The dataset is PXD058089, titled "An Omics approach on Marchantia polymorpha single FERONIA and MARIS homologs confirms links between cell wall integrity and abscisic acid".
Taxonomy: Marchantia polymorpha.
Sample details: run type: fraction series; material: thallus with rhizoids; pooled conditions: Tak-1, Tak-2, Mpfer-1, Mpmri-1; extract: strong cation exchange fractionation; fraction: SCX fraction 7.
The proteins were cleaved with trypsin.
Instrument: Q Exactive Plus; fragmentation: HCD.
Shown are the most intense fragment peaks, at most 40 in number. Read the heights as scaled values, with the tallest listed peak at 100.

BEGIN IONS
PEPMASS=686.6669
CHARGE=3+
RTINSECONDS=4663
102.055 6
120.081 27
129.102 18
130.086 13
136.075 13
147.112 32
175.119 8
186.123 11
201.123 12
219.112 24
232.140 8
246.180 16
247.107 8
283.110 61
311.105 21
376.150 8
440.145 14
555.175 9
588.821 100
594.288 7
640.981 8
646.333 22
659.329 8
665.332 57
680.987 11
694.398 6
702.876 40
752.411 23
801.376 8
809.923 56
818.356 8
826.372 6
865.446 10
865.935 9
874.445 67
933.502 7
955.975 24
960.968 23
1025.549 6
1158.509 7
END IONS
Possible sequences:
  M(+15.99)YEDVLDSRPEVQSFVK - 99%
Chemical formula: C90H140N22O31S
Calculated mass: 2056.9776 Da
Precursor error: +0.6 ppm
Explained intensity: 83%
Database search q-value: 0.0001
From protein: Dienelactone hydrolase domain-containing protein (AXG93_59s1190, A0A176W2I1)
Position in protein: 198-214
Protein's organism: Marchantia polymorpha
Precursor neutral mass: 2056.979 Da
Stretches of unproven order: S8-R9, P10-F15
Annotated peaks:
| m/z | ion |
|---|---|
| 147.11 | y1 |
| 246.18 | y2 |
| 933.50 | y8 |
| 588.82 | y10^2 |
| 646.33 | y11^2 |
| 702.88 | y12^2 |
| 752.41 | y13^2 |
| 809.92 | y14^2 |
| 874.45 | y15^2 |
| 955.98 | y16^2 |
| 311.11 | b2 |
| 440.15 | b3 |
| 555.18 | b4 |
| 129.10 | y1-H2O |
| 130.09 | y1-NH3 |
| 865.45 | y15-H2O^2 |
| 865.94 | y15-NH3^2 |
| 247.11 | b2-CH4SO |
| 376.15 | b3-CH4SO |
| 818.36 | b7-CH4SO |
| 283.11 | a2 |
| 665.33 | precursor-CH4SO^3 |
| 680.99 | precursor-NH3^3 |
| 102.06 | Imm-E |
| 120.08 | Imm-F |
| 136.08 | Imm-Y |